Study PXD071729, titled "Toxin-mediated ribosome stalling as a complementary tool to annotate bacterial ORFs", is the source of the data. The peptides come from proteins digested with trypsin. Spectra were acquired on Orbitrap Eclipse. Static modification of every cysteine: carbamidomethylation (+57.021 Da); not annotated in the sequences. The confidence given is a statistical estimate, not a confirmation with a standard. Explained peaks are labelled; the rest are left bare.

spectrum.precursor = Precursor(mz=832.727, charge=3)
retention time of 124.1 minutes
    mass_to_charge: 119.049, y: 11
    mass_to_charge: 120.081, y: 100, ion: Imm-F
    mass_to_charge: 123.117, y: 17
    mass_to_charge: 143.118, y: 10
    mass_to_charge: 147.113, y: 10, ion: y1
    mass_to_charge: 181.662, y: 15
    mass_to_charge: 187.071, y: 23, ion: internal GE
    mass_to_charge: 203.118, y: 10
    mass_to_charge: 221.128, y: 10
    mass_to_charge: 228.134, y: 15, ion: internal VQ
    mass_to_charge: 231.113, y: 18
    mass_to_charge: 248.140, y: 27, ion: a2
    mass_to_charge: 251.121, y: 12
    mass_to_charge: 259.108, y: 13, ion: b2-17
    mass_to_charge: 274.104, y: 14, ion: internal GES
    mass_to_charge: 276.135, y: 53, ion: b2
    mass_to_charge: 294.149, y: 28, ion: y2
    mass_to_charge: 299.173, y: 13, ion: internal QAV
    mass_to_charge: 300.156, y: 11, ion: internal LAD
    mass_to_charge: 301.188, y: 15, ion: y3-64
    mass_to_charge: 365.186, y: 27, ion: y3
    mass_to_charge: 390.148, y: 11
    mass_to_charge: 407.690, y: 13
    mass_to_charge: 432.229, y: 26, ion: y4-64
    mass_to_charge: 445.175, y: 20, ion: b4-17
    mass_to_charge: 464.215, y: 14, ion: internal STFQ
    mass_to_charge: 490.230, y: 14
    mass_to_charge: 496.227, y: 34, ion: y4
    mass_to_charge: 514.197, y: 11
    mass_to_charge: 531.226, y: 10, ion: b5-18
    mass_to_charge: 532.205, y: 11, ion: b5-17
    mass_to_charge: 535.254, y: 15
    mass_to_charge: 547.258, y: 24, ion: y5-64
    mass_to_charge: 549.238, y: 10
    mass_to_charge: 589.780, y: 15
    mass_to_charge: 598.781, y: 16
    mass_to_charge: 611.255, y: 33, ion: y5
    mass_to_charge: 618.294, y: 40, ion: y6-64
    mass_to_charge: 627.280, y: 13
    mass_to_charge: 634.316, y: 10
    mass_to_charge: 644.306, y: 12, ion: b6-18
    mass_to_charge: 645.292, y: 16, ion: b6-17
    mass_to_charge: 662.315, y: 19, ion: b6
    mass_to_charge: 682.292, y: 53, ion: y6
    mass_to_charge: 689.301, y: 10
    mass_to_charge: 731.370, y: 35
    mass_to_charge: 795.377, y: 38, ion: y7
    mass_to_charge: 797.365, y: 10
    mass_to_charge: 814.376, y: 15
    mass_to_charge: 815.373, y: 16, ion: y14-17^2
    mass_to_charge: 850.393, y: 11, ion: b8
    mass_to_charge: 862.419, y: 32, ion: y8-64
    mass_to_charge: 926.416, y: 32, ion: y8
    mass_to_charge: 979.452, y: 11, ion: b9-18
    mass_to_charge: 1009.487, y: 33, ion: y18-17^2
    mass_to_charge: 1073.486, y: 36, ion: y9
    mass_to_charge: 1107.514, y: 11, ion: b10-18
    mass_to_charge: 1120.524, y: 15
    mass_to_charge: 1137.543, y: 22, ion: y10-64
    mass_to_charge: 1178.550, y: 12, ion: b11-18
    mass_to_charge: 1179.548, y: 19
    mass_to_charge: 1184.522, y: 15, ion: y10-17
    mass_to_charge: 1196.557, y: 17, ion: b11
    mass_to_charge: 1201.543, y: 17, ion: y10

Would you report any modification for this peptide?
Yes. To be listed: oxidation on M21.

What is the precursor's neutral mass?
Using (m/z − 1.00728) × 3, the mass is 2495.159 Da.

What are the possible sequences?
1) QFGESISTFQAVQFMLADMAM(ox)K, 99%